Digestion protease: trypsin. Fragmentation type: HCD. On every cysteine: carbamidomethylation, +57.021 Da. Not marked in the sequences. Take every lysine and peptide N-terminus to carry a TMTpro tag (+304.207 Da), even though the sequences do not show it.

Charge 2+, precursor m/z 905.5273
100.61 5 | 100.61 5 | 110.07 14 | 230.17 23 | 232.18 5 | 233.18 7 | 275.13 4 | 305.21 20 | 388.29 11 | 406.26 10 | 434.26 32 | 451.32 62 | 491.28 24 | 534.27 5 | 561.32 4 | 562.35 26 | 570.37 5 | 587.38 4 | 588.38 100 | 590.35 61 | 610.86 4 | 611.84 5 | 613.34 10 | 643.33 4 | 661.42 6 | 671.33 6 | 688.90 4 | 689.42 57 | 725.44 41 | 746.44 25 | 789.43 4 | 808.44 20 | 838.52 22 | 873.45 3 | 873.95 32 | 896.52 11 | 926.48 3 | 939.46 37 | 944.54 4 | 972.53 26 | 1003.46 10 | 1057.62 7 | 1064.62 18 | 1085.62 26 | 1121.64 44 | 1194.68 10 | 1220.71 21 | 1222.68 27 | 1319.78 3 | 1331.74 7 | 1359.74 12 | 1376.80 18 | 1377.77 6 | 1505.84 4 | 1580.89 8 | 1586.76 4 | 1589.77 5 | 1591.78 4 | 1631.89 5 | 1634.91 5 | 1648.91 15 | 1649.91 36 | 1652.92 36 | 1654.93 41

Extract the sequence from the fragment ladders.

Since the precursor at m/z 905.5273 has charge 2+, its neutral mass is 1809.040 Da.

y series (read from the C-terminus; start 19.018, water plus a proton):
y1 451.32: +432.30 = K(+304.21)
y2 588.38: +137.06 = H
y3 725.44: +137.06 = H
y4 838.52: +113.08 = L/I
y6 1064.62: +226.10 = a gap, perhaps E + P
y7 1121.64: +57.02 = G
y8 1220.71: +99.07 = V
y9 1319.78: +99.07 = V
y10 1376.80: +57.02 = G
Delta (MH+ - last y): 433.25 = E with the terminal +304.21

b fragments, read from the N-terminus, starting with one proton (1.007):
b1 434.26: +433.25 = E with the terminal +304.21
b2 491.28: +57.02 = G
b3 590.35: +99.07 = V
b4 689.42: +99.07 = V
b5 746.44: +57.02 = G
b7 972.53: +226.09 = a gap, perhaps E + P
b8 1085.62: +113.09 = L/I
b9 1222.68: +137.06 = H
b10 1359.74: +137.06 = H
Whole peptide (MH+, less water) minus the last b ion: 432.30 = K(+304.21)

What the steps support is EGVVG{226.09}LHHK; they leave the rest open. Read L as L or I.

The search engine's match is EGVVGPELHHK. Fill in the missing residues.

226.09 Da is PE, whose residues add up to 226.095.
Total: 1809.039 Da calculated, 1809.040 Da from the precursor.

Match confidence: 99%
Peak labels: immonium H at 110.07; int. HH at 275.13; tag ion at 305.21; a1+ at 406.26; b1+ at 434.26; y1+ at 451.32; b2+ at 491.28; y7++ at 561.32; a3+ at 562.35; y2-H2O+ at 570.37; y2+ at 588.38; b3+ at 590.35; y8++ at 610.86; b9++ at 611.84; a4+ at 661.42; y10++ at 688.90; b4+ at 689.42; y3+ at 725.44; b5+ at 746.44; y4+ at 838.52; precursor-H2O++ at 896.52; a7+ at 944.54; b7+ at 972.53; a8+ at 1057.62; y6+ at 1064.62; b8+ at 1085.62; y7+ at 1121.64; a9+ at 1194.68; y8+ at 1220.71; b9+ at 1222.68; y9+ at 1319.78; a10+ at 1331.74; b10+ at 1359.74; y10+ at 1376.80